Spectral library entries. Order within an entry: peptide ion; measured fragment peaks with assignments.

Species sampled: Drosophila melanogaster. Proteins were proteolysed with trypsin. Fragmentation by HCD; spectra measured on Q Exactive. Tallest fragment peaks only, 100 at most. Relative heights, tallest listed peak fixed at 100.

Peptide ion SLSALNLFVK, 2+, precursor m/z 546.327
101.071 2
102.055 3
110.072 15
115.086 1
120.081 31 Imm-F
128.107 2
129.102 14 y1-H2O
130.065 2
130.087 5 y1-NH3
131.081 4 int. SA-CO
132.102 1
133.086 6
136.076 11
141.102 4
143.118 3
147.113 11 y1
153.138 1
155.081 2
157.097 1
157.134 1 int. AL-CO
159.076 5 int. SA
159.092 6
166.085 1
169.134 2
171.113 3
173.128 100 a2
175.119 8
177.101 3
181.133 2
183.113 2 b2-H2O
183.149 2
185.129 1 int. AL
185.165 1
187.087 1
187.107 2
187.144 2
189.069 3
197.128 4
199.180 3
200.140 2 int. LN-CO
201.123 22 b2
207.112 2
209.127 2
215.139 7
223.107 2
225.122 4
226.120 1
227.102 2
227.175 2
228.134 9 int. LN
229.118 2
233.165 2 int. LF-CO
242.150 1
243.134 2
246.181 6 y2
254.148 3
261.159 2 int. LF
270.145 5 b3-H2O
272.175 3
273.135 3
282.145 1
288.155 2 b3
288.203 2
299.171 3 int. ALN
300.156 2
301.129 2
302.157 4
313.186 2
320.190 2
322.679 3
323.175 2
341.181 3 b4-H2O
341.219 3 int. LNL
361.183 1
368.195 2
375.202 5 int. NLF
386.205 5 int. SALN
393.250 9 y3
402.215 1
419.235 1
454.263 2 b5-H2O
471.292 2
482.265 3
499.286 5
506.330 3 y4
601.332 2
620.376 7 y5
628.339 2
629.333 2
644.352 14
651.344 1
733.462 7 y6
744.480 1
745.410 1
764.429 1
804.499 4 y7
813.437 2
848.445 3
849.438 2
891.529 20 y8
Confidence: secure, 99%

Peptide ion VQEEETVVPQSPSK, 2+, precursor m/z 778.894
101.071 4 Imm-Q
102.055 4 Imm-E
110.071 4
115.087 2
117.102 20
120.081 3
129.066 2
129.102 10 y1-H2O
130.088 3 y1-NH3
130.097 3
136.076 4
147.113 7 y1
175.119 4
183.113 2 int. TV-H2O
185.092 3 int. SP
187.107 3
194.081 3
200.139 3 a2
201.087 2
201.123 3 int. TV
211.108 14 b2-NH3
213.086 4 int. ET-H2O
217.082 2
226.119 6 int. PQ
228.134 35 b2
230.114 2 int. QE-CO
231.097 2 int. ET
234.145 5 y2
240.097 3 int. QE-H2O
241.081 10 int. EE-H2O
258.108 8 int. QE
259.091 7 int. EE
262.151 2
295.141 2 int. PQS-H2O
300.191 4 int. TVV
312.154 3 int. ETV-H2O
313.150 14 int. PQS
313.187 3 y3-H2O
324.120 2
330.165 2 int. ETV
331.197 21 y3
340.149 3 b3-NH3
342.129 4
352.114 2
357.177 12 b3
369.140 2 int. QEE-H2O
370.125 5 int. EEE-H2O
387.150 4 int. QEE
388.135 4 int. EEE
400.219 4 y4-H2O
412.220 3 int. VPQS
413.203 2
418.229 20 y4
423.187 3
441.198 5
453.160 4
469.195 2 b4-NH3
471.170 4
478.265 2
486.217 3 b4
497.236 2 int. PQSPS
498.181 2
499.171 2
515.247 2
516.194 2 int. QEEE
529.263 2 y5-NH3
546.288 2 y5
552.227 3
558.271 2
570.239 8
582.204 4
588.244 3
599.232 2
608.300 2
615.272 2
625.331 7 y6-H2O
626.324 2
643.340 100 y6
669.306 3
681.274 4
698.291 5
716.313 2 b6
720.352 3 y13-H2O++
720.857 3 y13-H2O++ isotope
726.414 5
738.333 3
738.831 3
739.847 3
742.409 27 y7
760.383 3
797.363 4 b7-H2O
798.377 2
841.479 9 y8
906.427 2
942.524 14 y9
1053.553 2 y10-H2O
1071.570 9 y10
1200.610 7 y11
1311.615 3
1329.652 12 y12
Confidence: secure, 99%